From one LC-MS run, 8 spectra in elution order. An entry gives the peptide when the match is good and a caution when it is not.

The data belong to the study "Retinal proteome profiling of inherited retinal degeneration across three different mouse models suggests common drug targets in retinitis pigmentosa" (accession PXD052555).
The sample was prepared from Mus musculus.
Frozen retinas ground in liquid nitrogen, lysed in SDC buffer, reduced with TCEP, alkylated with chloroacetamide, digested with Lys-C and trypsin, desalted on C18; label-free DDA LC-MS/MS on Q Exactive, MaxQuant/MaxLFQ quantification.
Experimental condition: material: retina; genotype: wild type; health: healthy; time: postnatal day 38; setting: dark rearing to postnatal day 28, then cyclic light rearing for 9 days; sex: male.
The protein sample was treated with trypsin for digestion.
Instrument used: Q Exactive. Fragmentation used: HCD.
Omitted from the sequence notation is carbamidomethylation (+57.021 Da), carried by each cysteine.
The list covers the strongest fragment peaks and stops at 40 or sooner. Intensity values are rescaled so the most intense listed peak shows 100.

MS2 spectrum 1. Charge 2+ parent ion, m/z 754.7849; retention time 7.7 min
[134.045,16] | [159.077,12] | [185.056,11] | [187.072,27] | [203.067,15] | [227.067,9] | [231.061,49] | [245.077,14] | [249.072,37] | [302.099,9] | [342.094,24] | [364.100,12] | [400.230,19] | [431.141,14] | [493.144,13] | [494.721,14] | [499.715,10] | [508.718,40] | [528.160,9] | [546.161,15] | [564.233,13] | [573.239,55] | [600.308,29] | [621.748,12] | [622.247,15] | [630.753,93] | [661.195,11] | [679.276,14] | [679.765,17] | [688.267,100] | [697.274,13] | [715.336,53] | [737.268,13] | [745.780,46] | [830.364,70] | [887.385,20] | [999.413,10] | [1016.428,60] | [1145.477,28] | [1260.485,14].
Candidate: KRDAEDDGEEDDD [almost certain, 99%]
Fragment matches:
[134.045,16] <y(1)> | [159.077,12] <int. DA-CO> | [185.056,11] <unassigned> | [187.072,27] <int. DA> | [203.067,15] <unassigned> | [227.067,9] <int. ED-H2O> | [231.061,49] <y(2)-H2O> | [245.077,14] <int. ED> | [249.072,37] <y(2)> | [302.099,9] <int. DGE> | [342.094,24] <unassigned> | [364.100,12] <y(3)> | [400.230,19] <b(3)> | [431.141,14] <int. DAED> | [493.144,13] <y(4)> | [494.721,14] <unassigned> | [499.715,10] <b(9)-H2O(2+)> | [508.718,40] <b(9)(2+)> | [528.160,9] <unassigned> | [546.161,15] <unassigned> | [564.233,13] <b(10)-H2O(2+)> | [573.239,55] <b(10)(2+)> | [600.308,29] <b(5)> | [621.748,12] <b(11)-H2O(2+)> | [622.247,15] <b(11)-H2O(2+) isotope> | [630.753,93] <b(11)(2+)> | [661.195,11] <y(6)-H2O> | [679.276,14] <unassigned> | [679.765,17] <unassigned> | [688.267,100] <b(12)(2+)> | [697.274,13] <unassigned> | [715.336,53] <b(6)> | [737.268,13] <unassigned> | [745.780,46] <p-H2O(2+)> | [830.364,70] <b(7)> | [887.385,20] <b(8)> | [999.413,10] <unassigned> | [1016.428,60] <b(9)> | [1145.477,28] <b(10)> | [1260.485,14] <unassigned>.

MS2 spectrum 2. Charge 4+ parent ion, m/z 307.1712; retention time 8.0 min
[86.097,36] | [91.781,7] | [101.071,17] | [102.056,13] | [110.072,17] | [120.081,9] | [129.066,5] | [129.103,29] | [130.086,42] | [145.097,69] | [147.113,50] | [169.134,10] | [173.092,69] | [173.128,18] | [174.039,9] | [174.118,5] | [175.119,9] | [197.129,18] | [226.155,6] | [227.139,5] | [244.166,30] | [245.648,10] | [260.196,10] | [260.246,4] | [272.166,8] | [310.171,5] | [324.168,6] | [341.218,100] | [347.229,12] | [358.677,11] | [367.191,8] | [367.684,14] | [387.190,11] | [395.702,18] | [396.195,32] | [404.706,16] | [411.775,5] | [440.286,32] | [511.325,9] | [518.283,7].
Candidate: QIRHESGASIK [highly likely, 90%]
Fragment matches:
[86.097,36] <L/I immonium> | [91.781,7] <unassigned> | [101.071,17] <a(1)> | [102.056,13] <E immonium> | [110.072,17] <H immonium> | [120.081,9] <unassigned> | [129.066,5] <unassigned> | [129.103,29] <y(1)-H2O> | [130.086,42] <y(1)-NH3> | [145.097,69] <unassigned> | [147.113,50] <y(1)> | [169.134,10] <unassigned> | [173.092,69] <unassigned> | [173.128,18] <unassigned> | [174.039,9] <unassigned> | [174.118,5] <y(3)(2+)> | [175.119,9] <unassigned> | [197.129,18] <unassigned> | [226.155,6] <unassigned> | [227.139,5] <unassigned> | [244.166,30] <unassigned> | [245.648,10] <unassigned> | [260.196,10] <y(2)> | [260.246,4] <unassigned> | [272.166,8] <unassigned> | [310.171,5] <unassigned> | [324.168,6] <b(5)-NH3(2+)> | [341.218,100] <unassigned> | [347.229,12] <y(3)> | [358.677,11] <unassigned> | [367.191,8] <b(6)-H2O(2+)> | [367.684,14] <b(6)-NH3(2+)> | [387.190,11] <unassigned> | [395.702,18] <b(7)-H2O(2+)> | [396.195,32] <b(7)-NH3(2+)> | [404.706,16] <b(7)(2+)> | [411.775,5] <unassigned> | [440.286,32] <unassigned> | [511.325,9] <unassigned> | [518.283,7] <b(4)-NH3>.

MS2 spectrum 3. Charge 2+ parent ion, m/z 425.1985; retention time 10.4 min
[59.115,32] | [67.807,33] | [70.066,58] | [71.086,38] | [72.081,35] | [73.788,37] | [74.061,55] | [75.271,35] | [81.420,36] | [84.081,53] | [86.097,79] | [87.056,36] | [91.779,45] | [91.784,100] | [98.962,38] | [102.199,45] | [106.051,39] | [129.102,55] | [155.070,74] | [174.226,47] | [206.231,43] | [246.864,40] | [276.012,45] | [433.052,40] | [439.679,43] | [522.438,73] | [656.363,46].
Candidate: KCGDQNK [about even, 60%]
Fragment matches:
[59.115,32] <unassigned> | [67.807,33] <unassigned> | [70.066,58] <unassigned> | [71.086,38] <unassigned> | [72.081,35] <unassigned> | [73.788,37] <unassigned> | [74.061,55] <unassigned> | [75.271,35] <unassigned> | [81.420,36] <unassigned> | [84.081,53] <K-NH3 immonium> | [86.097,79] <unassigned> | [87.056,36] <N immonium> | [91.779,45] <unassigned> | [91.784,100] <unassigned> | [98.962,38] <unassigned> | [102.199,45] <unassigned> | [106.051,39] <unassigned> | [129.102,55] <y(1)-H2O> | [155.070,74] <unassigned> | [174.226,47] <unassigned> | [206.231,43] <unassigned> | [246.864,40] <unassigned> | [276.012,45] <unassigned> | [433.052,40] <unassigned> | [439.679,43] <unassigned> | [522.438,73] <unassigned> | [656.363,46] <unassigned>.

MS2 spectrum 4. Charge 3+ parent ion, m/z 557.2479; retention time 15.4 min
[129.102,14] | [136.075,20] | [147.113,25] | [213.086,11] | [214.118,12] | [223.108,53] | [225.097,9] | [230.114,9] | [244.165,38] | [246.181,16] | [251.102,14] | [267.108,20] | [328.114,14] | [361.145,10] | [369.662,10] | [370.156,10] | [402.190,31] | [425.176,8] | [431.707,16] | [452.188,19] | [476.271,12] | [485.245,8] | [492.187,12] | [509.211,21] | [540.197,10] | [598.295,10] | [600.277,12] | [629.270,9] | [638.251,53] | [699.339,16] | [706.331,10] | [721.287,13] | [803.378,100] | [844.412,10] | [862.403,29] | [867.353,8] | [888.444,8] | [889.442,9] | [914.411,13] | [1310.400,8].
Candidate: HEGQGETQPDDTEVK [almost certain, 99%]
Fragment matches:
[129.102,14] <y(1)-H2O> | [136.075,20] <unassigned> | [147.113,25] <y(1)> | [213.086,11] <int. PD> | [214.118,12] <unassigned> | [223.108,53] <unassigned> | [225.097,9] <unassigned> | [230.114,9] <int. TQ> | [244.165,38] <unassigned> | [246.181,16] <y(2)> | [251.102,14] <unassigned> | [267.108,20] <b(2)> | [328.114,14] <int. PDD> | [361.145,10] <b(7)-H2O(2+)> | [369.662,10] <unassigned> | [370.156,10] <b(7)(2+)> | [402.190,31] <y(7)(2+)> | [425.176,8] <b(8)-H2O(2+)> | [431.707,16] <unassigned> | [452.188,19] <b(4)> | [476.271,12] <y(4)> | [485.245,8] <unassigned> | [492.187,12] <b(5)-NH3> | [509.211,21] <b(5)> | [540.197,10] <unassigned> | [598.295,10] <unassigned> | [600.277,12] <unassigned> | [629.270,9] <unassigned> | [638.251,53] <b(6)> | [699.339,16] <unassigned> | [706.331,10] <y(6)> | [721.287,13] <b(7)-H2O> | [803.378,100] <y(7)> | [844.412,10] <unassigned> | [862.403,29] <unassigned> | [867.353,8] <b(8)> | [888.444,8] <unassigned> | [889.442,9] <unassigned> | [914.411,13] <y(8)-NH3> | [1310.400,8] <unassigned>.

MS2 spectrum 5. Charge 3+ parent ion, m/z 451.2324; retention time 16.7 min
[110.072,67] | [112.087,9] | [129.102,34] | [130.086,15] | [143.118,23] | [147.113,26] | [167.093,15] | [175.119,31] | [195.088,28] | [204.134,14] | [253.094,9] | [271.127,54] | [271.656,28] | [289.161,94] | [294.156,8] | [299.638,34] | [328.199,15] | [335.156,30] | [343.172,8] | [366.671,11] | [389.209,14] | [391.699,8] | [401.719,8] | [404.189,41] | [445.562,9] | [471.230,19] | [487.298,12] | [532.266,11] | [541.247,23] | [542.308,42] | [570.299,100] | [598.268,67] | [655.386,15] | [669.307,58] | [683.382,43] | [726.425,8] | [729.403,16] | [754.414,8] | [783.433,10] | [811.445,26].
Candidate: ADRAGVLAGHDNR [almost certain, 99%]
Fragment matches:
[110.072,67] <H immonium> | [112.087,9] <R-NH3 immonium> | [129.102,34] <unassigned> | [130.086,15] <unassigned> | [143.118,23] <unassigned> | [147.113,26] <unassigned> | [167.093,15] <int. GH-CO> | [175.119,31] <y(1)> | [195.088,28] <int. GH> | [204.134,14] <unassigned> | [253.094,9] <int. HD> | [271.127,54] <y(4)(2+)> | [271.656,28] <unassigned> | [289.161,94] <y(2)> | [294.156,8] <unassigned> | [299.638,34] <y(5)(2+)> | [328.199,15] <unassigned> | [335.156,30] <y(6)(2+)> | [343.172,8] <b(3)> | [366.671,11] <unassigned> | [389.209,14] <y(11)(3+)> | [391.699,8] <y(7)(2+)> | [401.719,8] <unassigned> | [404.189,41] <y(3)> | [445.562,9] <unassigned> | [471.230,19] <b(5)> | [487.298,12] <unassigned> | [532.266,11] <b(11)(2+)> | [541.247,23] <y(4)> | [542.308,42] <a(6)> | [570.299,100] <b(6)> | [598.268,67] <y(5)> | [655.386,15] <a(7)> | [669.307,58] <y(6)> | [683.382,43] <b(7)> | [726.425,8] <a(8)> | [729.403,16] <unassigned> | [754.414,8] <b(8)> | [783.433,10] <unassigned> | [811.445,26] <b(9)>.

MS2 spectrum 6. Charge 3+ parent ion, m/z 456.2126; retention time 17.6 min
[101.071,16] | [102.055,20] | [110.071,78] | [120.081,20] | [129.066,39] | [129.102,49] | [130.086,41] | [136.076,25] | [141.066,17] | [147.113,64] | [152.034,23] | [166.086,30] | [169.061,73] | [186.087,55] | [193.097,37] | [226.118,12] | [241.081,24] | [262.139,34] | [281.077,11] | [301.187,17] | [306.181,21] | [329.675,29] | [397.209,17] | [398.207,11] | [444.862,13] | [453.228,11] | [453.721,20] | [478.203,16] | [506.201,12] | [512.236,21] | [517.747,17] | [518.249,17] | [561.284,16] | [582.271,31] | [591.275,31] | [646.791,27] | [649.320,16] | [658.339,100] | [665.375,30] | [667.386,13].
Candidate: GQEEQHPGLEDK [almost certain, 99%]
Fragment matches:
[101.071,16] <Q immonium> | [102.055,20] <E immonium> | [110.071,78] <H immonium> | [120.081,20] <unassigned> | [129.066,39] <unassigned> | [129.102,49] <y(1)-H2O> | [130.086,41] <y(1)-NH3> | [136.076,25] <unassigned> | [141.066,17] <unassigned> | [147.113,64] <y(1)> | [152.034,23] <unassigned> | [166.086,30] <unassigned> | [169.061,73] <b(2)-NH3> | [186.087,55] <b(2)> | [193.097,37] <unassigned> | [226.118,12] <unassigned> | [241.081,24] <unassigned> | [262.139,34] <y(2)> | [281.077,11] <unassigned> | [301.187,17] <unassigned> | [306.181,21] <unassigned> | [329.675,29] <y(6)(2+)> | [397.209,17] <int. PGLE> | [398.207,11] <y(7)(2+)> | [444.862,13] <unassigned> | [453.228,11] <y(8)-H2O(2+)> | [453.721,20] <y(8)-NH3(2+)> | [478.203,16] <unassigned> | [506.201,12] <unassigned> | [512.236,21] <int. PGLED> | [517.747,17] <y(9)-H2O(2+)> | [518.249,17] <y(9)-H2O(2+) isotope> | [561.284,16] <y(5)> | [582.271,31] <y(10)-H2O(2+)> | [591.275,31] <y(10)(2+)> | [646.791,27] <y(11)-NH3(2+)> | [649.320,16] <unassigned> | [658.339,100] <y(6)> | [665.375,30] <unassigned> | [667.386,13] <unassigned>.

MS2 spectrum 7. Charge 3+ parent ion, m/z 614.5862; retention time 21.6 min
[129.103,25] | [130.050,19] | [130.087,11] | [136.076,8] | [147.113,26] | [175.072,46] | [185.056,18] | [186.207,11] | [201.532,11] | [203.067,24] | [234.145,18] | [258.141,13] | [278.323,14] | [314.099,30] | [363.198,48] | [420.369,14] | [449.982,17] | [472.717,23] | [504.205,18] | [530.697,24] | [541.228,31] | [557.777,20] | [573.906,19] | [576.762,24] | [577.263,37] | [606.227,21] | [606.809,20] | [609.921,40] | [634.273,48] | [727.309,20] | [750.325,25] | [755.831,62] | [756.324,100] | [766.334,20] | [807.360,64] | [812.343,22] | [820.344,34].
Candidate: DSEGWDHAHGGGTGDTSR [almost certain, 99%]
Fragment matches:
[129.103,25] <unassigned> | [130.050,19] <unassigned> | [130.087,11] <unassigned> | [136.076,8] <unassigned> | [147.113,26] <unassigned> | [175.072,46] <a(2)> | [185.056,18] <b(2)-H2O> | [186.207,11] <unassigned> | [201.532,11] <unassigned> | [203.067,24] <b(2)> | [234.145,18] <unassigned> | [258.141,13] <unassigned> | [278.323,14] <unassigned> | [314.099,30] <b(3)-H2O> | [363.198,48] <y(3)> | [420.369,14] <unassigned> | [449.982,17] <unassigned> | [472.717,23] <y(10)(2+)> | [504.205,18] <unassigned> | [530.697,24] <unassigned> | [541.228,31] <unassigned> | [557.777,20] <unassigned> | [573.906,19] <unassigned> | [576.762,24] <y(12)(2+)> | [577.263,37] <unassigned> | [606.227,21] <unassigned> | [606.809,20] <unassigned> | [609.921,40] <unassigned> | [634.273,48] <y(13)(2+)> | [727.309,20] <y(14)(2+)> | [750.325,25] <unassigned> | [755.831,62] <y(15)(2+)> | [756.324,100] <unassigned> | [766.334,20] <unassigned> | [807.360,64] <y(9)> | [812.343,22] <unassigned> | [820.344,34] <y(16)(2+)>.

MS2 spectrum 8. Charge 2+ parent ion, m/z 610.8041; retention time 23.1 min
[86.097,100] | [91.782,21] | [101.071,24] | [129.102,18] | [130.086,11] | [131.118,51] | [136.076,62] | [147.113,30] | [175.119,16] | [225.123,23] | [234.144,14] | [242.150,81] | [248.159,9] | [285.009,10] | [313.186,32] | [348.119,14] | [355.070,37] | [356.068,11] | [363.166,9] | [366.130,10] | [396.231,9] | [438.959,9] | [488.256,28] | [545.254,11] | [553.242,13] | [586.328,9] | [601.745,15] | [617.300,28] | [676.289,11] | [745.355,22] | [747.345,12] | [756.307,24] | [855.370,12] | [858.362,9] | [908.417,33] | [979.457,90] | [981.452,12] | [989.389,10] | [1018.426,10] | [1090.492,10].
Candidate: LQAYQEGQQR [almost certain, 99%]
Fragment matches:
[86.097,100] <L/I immonium> | [91.782,21] <unassigned> | [101.071,24] <Q immonium> | [129.102,18] <unassigned> | [130.086,11] <unassigned> | [131.118,51] <unassigned> | [136.076,62] <Y immonium> | [147.113,30] <unassigned> | [175.119,16] <y(1)> | [225.123,23] <b(2)-NH3> | [234.144,14] <unassigned> | [242.150,81] <b(2)> | [248.159,9] <unassigned> | [285.009,10] <unassigned> | [313.186,32] <b(3)> | [348.119,14] <unassigned> | [355.070,37] <unassigned> | [356.068,11] <unassigned> | [363.166,9] <int. QAY> | [366.130,10] <unassigned> | [396.231,9] <unassigned> | [438.959,9] <unassigned> | [488.256,28] <y(4)> | [545.254,11] <y(9)-H2O(2+)> | [553.242,13] <unassigned> | [586.328,9] <unassigned> | [601.745,15] <unassigned> | [617.300,28] <y(5)> | [676.289,11] <unassigned> | [745.355,22] <y(6)> | [747.345,12] <unassigned> | [756.307,24] <unassigned> | [855.370,12] <unassigned> | [858.362,9] <unassigned> | [908.417,33] <y(7)> | [979.457,90] <y(8)> | [981.452,12] <unassigned> | [989.389,10] <unassigned> | [1018.426,10] <unassigned> | [1090.492,10] <y(9)-NH3>.